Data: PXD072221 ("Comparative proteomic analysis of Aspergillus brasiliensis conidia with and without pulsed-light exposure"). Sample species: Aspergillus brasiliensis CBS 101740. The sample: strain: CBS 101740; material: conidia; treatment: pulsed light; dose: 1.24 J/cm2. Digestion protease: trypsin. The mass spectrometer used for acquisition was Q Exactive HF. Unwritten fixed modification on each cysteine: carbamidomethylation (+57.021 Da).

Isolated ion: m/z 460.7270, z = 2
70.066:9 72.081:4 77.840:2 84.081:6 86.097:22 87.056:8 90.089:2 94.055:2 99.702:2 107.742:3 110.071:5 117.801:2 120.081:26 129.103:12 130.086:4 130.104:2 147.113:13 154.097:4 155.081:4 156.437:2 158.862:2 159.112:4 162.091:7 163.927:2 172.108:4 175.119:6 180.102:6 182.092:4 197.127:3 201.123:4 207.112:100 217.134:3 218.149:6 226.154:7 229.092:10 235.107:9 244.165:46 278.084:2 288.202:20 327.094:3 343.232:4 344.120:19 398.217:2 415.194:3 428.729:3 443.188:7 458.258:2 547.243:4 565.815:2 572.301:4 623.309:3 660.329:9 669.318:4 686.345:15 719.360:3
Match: SFNNDVPK - confident, 99%
Modifications: none | Theoretical neutral mass: 919.4399 Da | Mass error: -0.5 ppm | Protein: mitochondrial processing peptidase (ASPBRDRAFT_52481, A0A1L9URW4) | Location: 443-450 | Residues whose order the peaks leave open: S1-F2
Fragment assignments:
y1 147.113
y2 244.165
y3 343.232
y4 458.258
y5 572.301
y6 686.345
b2 235.107
y1-H2O 129.103
y1-NH3 130.086
y2-H2O 226.154
y6-NH3 669.318
a2 207.112
internal VP 197.127
internal NN 229.092
internal NND 344.120
internal NNDV 443.188
immonium P 70.066
immonium V 72.081
immonium K-NH3 84.081
immonium N 87.056
immonium F 120.081